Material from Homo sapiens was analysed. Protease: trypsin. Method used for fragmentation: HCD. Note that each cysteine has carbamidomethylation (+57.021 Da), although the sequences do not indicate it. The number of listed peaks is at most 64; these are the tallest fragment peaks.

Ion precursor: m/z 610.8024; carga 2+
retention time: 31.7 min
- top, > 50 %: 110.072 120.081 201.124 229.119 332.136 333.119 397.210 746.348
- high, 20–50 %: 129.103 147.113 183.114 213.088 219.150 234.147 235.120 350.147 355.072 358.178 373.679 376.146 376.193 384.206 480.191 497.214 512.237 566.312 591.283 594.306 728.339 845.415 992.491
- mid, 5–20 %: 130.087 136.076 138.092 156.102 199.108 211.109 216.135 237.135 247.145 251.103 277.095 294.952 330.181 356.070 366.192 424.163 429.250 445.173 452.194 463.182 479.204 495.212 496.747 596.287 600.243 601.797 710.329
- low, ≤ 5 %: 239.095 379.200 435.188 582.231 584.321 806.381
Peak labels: y1 at 147.113; y2 at 234.147; y3 at 397.210; y4 at 512.237; y6 at 746.348; y6^2 at 373.679; y7 at 845.415; y8 at 992.491; y8^2 at 496.747; b2 at 229.119; b3 at 376.193; y1-18 at 129.103; y1-17 at 130.087; y2-18 at 216.135; y3-18 at 379.200; y4-17 at 495.212; y5-18 at 591.283; y6-18 at 728.339; b2-18 at 211.109; b3-18 at 358.178; b5-18 at 594.306; b7-18 at 806.381; a2 at 201.124; precursor-18^2 at 601.797; int(PN(+0.98)) at 213.088; int(VF-28) at 219.150; int(HP) at 235.120; int(VH) at 237.135; int(VF) at 247.145; int(YS) at 251.103; int(HPN(+0.98)) at 350.147; int(FVH) at 384.206; int(PN(+0.98)YS) at 463.182; H immonium at 110.072; F immonium at 120.081; Y immonium at 136.076
First choice: EVFVHPN(+0.98)YSK (99%)
Calculated monoisotopic mass: 1219.5873 Da | Error: +2.4 ppm | Intensity explained: 70% | Bond coverage: 7 of 9 | Protein's organism: Homo sapiens | Neutral mass: 1219.590 Da | Stretches of unproven order: E1-V2, H5-P6